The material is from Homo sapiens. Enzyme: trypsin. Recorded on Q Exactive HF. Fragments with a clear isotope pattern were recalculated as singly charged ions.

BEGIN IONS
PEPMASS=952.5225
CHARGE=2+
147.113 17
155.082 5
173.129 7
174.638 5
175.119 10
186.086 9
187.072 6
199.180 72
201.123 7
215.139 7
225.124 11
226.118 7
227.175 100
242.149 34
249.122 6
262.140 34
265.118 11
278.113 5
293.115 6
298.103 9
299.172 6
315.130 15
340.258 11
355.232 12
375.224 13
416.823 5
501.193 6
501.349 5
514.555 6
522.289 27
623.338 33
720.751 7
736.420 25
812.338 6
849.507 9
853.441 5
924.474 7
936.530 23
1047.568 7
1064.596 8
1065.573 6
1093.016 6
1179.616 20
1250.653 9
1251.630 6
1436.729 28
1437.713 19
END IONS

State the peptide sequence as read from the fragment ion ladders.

Neutral mass 1903.030 Da (precursor m/z 952.5225, 2+).

Starting from water plus a proton (19.018), the y series reads from the C-terminus:
y1 147.113: +128.095 = K
y2 262.140: +115.027 = D
y3 375.224: +113.084 = L/I
y4 522.289: +147.065 = F
y5 623.338: +101.049 = T
y6 736.420: +113.082 = L/I
y7 849.507: +113.087 = L/I
y8 936.530: +87.023 = S
y9 1064.596: +128.066 = Q
y10 1179.616: +115.020 = D
y11 1250.653: +71.037 = A
y? 1436.729: +186.076 = a gap that may be W, or A + D, or E + G (this step gives no order)
Subtract the last y ion from the whole peptide (MH+): 467.31 = an unresolved gap

b ladder (N-terminus first), start = proton (1.007):
b2 227.175: +226.168 = perhaps L/I + L/I
b3 340.258: +113.083 = L/I

Between the cleavages of b 340.258 and y 1436.729, by the precursor mass: 128.06 = Q

From these steps alone: {226.168}LQ{186.076}ADQSLLTFLDK. L = Leu or Ile.

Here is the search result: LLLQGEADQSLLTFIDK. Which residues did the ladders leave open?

226.168 Da is LL, whose residues add up to 226.168.
186.076 Da is GE, whose residues add up to 186.064.
The whole peptide comes to 1903.030 Da, against 1903.030 measured.

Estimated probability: 99%
Fragment ions: [(147.113, "y1"), (262.140, "y2"), (375.224, "y3"), (522.289, "y4"), (623.338, "y5"), (736.420, "y6"), (849.507, "y7"), (936.530, "y8"), (1064.596, "y9"), (1179.616, "y10"), (1250.653, "y11"), (1436.729, "y13"), (227.175, "b2"), (340.258, "b3"), (1047.568, "y9-NH3"), (199.180, "a2"), (173.129, "internal SL-CO"), (186.086, "internal QG"), (187.072, "internal GE"), (201.123, "internal SL"), (215.139, "internal LT"), (242.149, "internal LQ"), (249.122, "internal TF"), (299.172, "internal LQG"), (315.130, "internal QGE"), (355.232, "internal LLQ")]